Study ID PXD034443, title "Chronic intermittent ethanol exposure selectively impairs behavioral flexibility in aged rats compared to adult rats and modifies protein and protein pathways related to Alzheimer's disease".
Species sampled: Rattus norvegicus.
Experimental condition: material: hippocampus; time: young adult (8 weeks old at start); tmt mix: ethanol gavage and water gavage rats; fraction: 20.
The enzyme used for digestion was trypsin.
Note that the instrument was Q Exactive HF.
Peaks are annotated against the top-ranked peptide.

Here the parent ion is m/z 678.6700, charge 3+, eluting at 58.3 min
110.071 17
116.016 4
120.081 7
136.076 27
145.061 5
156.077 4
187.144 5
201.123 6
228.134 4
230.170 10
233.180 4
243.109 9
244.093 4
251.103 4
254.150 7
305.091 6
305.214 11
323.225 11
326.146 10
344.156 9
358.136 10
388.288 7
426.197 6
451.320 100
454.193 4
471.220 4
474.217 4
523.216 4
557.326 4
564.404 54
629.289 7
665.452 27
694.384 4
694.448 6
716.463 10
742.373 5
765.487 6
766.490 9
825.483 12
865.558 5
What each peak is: imm. Y (136.076), internal SG (145.061), internal SL (201.123), internal LN (228.134), internal NGA (243.109), internal GAD (244.093), internal YS (251.103), b3-H2O (254.150), internal SGC[+57.0215] (305.091), cleaved tag (305.214), internal NGAD (358.136), b5-NH3 (426.197), y1 (451.320), y2 (564.404), b7 (629.289), y3 (665.452), b8 (742.373), y4 (825.483)
First choice: ASLNGADIYSGC[+57.0215]C[+57.0215]TLK[+304.2071]
Chance of being right: 90%
Mods: carbamidomethylation on C12, carbamidomethylation on C13 and a TMTpro tag on K16 | Formula: C79[13C]7H141N21[15N]2O29S2 | Precursor mass error: -0.0 ppm | Share of listed intensity explained: 67% | Backbone bonds with an ion: 6 of 15 | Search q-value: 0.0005 | Protein: Heterogeneous nuclear ribonucleoprotein L (Hnrnpl, F1LQ48) | Observed mass: 2032.988 Da | Order not fixed by the main ion series: A1-D7, Y9-C12